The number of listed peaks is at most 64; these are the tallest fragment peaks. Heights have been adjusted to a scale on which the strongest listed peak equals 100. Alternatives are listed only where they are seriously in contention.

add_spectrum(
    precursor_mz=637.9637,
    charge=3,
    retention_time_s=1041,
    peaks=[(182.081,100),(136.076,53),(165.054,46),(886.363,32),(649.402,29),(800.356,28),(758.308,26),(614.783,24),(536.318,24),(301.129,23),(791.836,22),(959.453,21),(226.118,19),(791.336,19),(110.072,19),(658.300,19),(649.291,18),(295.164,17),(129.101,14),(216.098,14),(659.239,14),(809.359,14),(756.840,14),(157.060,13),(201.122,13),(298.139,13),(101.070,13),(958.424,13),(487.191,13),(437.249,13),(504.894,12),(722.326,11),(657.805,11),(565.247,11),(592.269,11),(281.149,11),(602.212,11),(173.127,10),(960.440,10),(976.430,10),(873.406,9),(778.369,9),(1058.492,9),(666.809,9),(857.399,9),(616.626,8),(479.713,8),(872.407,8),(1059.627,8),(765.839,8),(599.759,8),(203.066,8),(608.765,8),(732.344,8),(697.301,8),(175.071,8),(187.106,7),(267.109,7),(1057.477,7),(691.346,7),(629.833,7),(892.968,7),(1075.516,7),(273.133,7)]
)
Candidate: HYGEN[+0.9840]GVQKDVSQSSIY
Probability correct: 98%
PTMs: deamidation on N5
Elemental formula: C82H122N22O31
Precursor error: +2.4 ppm
Bond coverage: 14 of 16
From protein: Semenogelin-1 (SEMG1, P04279)
Taxon: Homo sapiens
Residues whose order the peaks leave open: G3-E4, K9-D10
Peak identities:
m/z 182.081: y1 +Y
m/z 295.164: y2 +I
m/z 592.269: y16+++
m/z 301.129: b2 +HY
m/z 487.191: b4 +GE
m/z 602.212: b5 +N[+0.9840]
m/z 659.239: b6 +G
m/z 758.308: b7 +V
m/z 886.363: b8 +Q
m/z 565.247: b10++ +KD
m/z 614.783: b11++ +V
m/z 658.300: b12++ +S
m/z 722.326: b13++ +Q
m/z 765.839: b14++ +S
m/z 809.359: b15++ +S
m/z 649.291: b12-H2O++
m/z 756.840: b14-H2O++
m/z 800.356: b15-H2O++
m/z 273.133: a2
m/z 157.060: internal SS-H2O
m/z 173.127: internal SI-CO
m/z 175.071: internal SS
m/z 187.106: internal VS
m/z 201.122: internal SI
m/z 216.098: internal SQ
m/z 101.070: immonium Q
m/z 110.072: immonium H
m/z 136.076: immonium Y

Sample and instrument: Biological source: Homo sapiens. Sample details: material: sperm; extract: acid-extracted protamines, gel bands of protamine 1 and 2. Proteolysis: chymotrypsin. The peptides were measured on Orbitrap Fusion Lumos.